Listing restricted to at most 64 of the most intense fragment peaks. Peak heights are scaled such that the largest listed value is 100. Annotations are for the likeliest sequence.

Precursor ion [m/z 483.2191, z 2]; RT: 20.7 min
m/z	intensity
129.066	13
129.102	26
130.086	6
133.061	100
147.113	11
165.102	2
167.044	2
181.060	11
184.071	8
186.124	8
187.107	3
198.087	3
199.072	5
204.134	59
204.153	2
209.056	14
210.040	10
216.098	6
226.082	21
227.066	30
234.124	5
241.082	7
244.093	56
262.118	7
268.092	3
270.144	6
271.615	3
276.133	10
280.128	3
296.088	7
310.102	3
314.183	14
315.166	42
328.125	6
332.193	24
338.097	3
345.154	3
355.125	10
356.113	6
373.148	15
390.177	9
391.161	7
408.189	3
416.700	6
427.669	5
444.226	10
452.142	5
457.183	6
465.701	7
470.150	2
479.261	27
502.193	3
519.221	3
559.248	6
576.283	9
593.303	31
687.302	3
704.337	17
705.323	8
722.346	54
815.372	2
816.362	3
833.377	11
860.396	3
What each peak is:
mz,ion
147.113,y_1 +K
204.134,y_2 +G
332.193,y_3 +Q
479.261,y_4 +F
593.303,y_5 +N
722.346,y_6 +E
244.093,b_2 +DQ
129.102,y_1-H2O
130.086,y_1-NH3
186.124,y_2-H2O
187.107,y_2-NH3
314.183,y_3-H2O
315.166,y_3-NH3
576.283,y_5-NH3
704.337,y_6-H2O
705.323,y_6-NH3
833.377,y_7-NH3
416.700,y_7-H2O++
226.082,b_2-H2O
227.066,b_2-NH3
355.125,b_3-H2O
356.113,b_3-NH3
470.150,b_4-NH3
216.098,a_2
234.124,int NF-CO
262.118,int NF
276.133,int FQ
373.148,int ENF-H2O
390.177,int NFQ
391.161,int ENF
519.221,int QENF
ID: DQENFQGK
Posterior probability: 99%
Runners-up: none
Modified residues: none; Elemental formula: C40H60N12O16; Calculated mass: 964.4250 Da; Share of listed intensity explained: 67%; Cleavages seen: 6 of 7; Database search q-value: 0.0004; Source protein: Beta-crystallin A3 (CRYBA1, P05813); Location: 37-44; Precursor neutral mass: 964.424 Da; Peptide ends: one end was not made by the enzyme; Order not fixed by the main ion series: D1-Q2

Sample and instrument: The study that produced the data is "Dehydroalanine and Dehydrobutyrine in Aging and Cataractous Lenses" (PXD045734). The biological material was derived from Homo sapiens. The protease used was trypsin. The spectra come from Q Exactive, and fragmentation was by HCD.